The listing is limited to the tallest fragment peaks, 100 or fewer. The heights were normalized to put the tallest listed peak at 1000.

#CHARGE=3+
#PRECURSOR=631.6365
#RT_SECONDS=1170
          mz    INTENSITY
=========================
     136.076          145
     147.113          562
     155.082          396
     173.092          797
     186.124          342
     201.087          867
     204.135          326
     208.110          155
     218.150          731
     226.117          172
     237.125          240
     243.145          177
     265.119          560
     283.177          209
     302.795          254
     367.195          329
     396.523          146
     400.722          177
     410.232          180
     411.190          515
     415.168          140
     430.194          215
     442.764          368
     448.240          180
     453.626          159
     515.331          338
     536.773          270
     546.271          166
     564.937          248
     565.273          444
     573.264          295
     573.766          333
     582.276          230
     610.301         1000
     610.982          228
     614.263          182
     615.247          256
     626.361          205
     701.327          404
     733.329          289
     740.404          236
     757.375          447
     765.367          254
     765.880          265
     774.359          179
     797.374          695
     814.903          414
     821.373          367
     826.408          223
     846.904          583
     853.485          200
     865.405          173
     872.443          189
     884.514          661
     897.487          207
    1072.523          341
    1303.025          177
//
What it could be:
* AEVKERTEEPM[+15.9949]ETEAK | 90%
PTMs: oxidation on M11; Backbone bonds with an ion: 7 of 15; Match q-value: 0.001; Source protein: Chromodomain-helicase-DNA-binding protein 4 (Chd4, Q6PDQ2); Protein positions: 1624-1639; Measured neutral mass: 1891.888 Da; Residues whose order the peaks leave open: A1-E2, E5-E9, P10-E12, T13-E14
Peak assignments:
147.113,y1
173.092,a2
201.087,b2
218.150,y2
411.190,y7^2+
448.240,y4
536.773,b9^2+
610.301,parent-64^3+
701.327,y12-64^2+
733.329,y12^2+
757.375,y7-64
797.374,y13^2+
821.373,y7
846.904,y14^2+
1072.523,b9

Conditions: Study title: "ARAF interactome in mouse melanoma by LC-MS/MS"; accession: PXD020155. The sample was prepared from Mus musculus. The sample: strain: NRAS-mutated mouse melanoma cells; material: cultured melanoma cells; medium: HAM F-12 with 10% fetal bovine serum; extract: anti-ARAF immunoprecipitation, on-bead tryptic digest. Proteins were proteolysed with trypsin. Instrument and fragmentation method: Q Exactive HF-X, HCD.